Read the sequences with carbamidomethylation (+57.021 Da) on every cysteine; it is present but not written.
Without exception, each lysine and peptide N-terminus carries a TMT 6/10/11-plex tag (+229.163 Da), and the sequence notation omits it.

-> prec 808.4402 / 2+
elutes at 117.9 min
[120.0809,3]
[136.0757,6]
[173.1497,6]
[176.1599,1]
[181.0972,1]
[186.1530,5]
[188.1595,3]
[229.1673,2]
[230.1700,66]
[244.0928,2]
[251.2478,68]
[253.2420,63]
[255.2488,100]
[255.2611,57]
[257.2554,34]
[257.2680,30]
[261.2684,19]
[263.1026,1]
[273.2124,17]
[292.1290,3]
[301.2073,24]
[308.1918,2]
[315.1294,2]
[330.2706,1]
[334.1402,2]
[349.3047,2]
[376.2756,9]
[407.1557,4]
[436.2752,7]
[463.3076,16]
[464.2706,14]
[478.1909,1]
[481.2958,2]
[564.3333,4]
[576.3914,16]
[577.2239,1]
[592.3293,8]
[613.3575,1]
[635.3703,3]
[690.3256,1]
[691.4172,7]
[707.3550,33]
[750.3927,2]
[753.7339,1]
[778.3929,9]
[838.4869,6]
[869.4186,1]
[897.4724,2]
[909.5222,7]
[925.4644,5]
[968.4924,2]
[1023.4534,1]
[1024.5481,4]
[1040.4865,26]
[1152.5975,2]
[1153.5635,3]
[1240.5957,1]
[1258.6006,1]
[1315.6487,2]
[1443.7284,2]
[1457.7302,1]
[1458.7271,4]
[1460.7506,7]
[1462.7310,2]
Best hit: AYQDAFDISK
Chance of being right: 99%
Theoretical neutral mass: 1614.8659 Da | Precursor error: -0.0 ppm | Explained intensity: 41% | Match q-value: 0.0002 | Protein: Tyrosine 3-monooxygenase/tryptophan 5-monooxygenase activation protein beta (A0A3Q2DUI8) | Position in protein: 148-157 | Organism: Cyprinodon variegatus | Observed mass: 1614.866 Da
Peak identities:
  376.2756 y1 +K
  463.3076 y2 +S
  576.3914 y3 +I
  691.4172 y4 +D
  838.4869 y5 +F
  909.5222 y6 +A
  1024.5481 y7 +D
  301.2073 b1 +A
  464.2706 b2 +Y
  592.3293 b3 +Q
  707.3550 b4 +D
  778.3929 b5 +A
  925.4644 b6 +F
  1040.4865 b7 +D
  1153.5635 b8 +I
  1240.5957 b9 +S
  690.3256 b4-NH3
  1023.4534 b7-NH3
  273.2124 a1
  436.2752 a2
  564.3333 a3
  750.3927 a5
  315.1294 internal QDA
  334.1402 internal DAF
  407.1557 internal YQD
  478.1909 internal YQDA
  120.0809 immonium F
  136.0757 immonium Y
  230.1700 intact tag

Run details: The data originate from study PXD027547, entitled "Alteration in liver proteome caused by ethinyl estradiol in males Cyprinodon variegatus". Species sampled: Cyprinodon variegatus. Experimental condition: run type: fraction series; material: liver; sex: male; TMT mix: 5 ethinyl estradiol 100 ng/L pools and 5 solvent control (DMSO) pools; time: 7 days exposure. For digestion, trypsin was used. Acquisition instrument: LTQ Orbitrap Elite.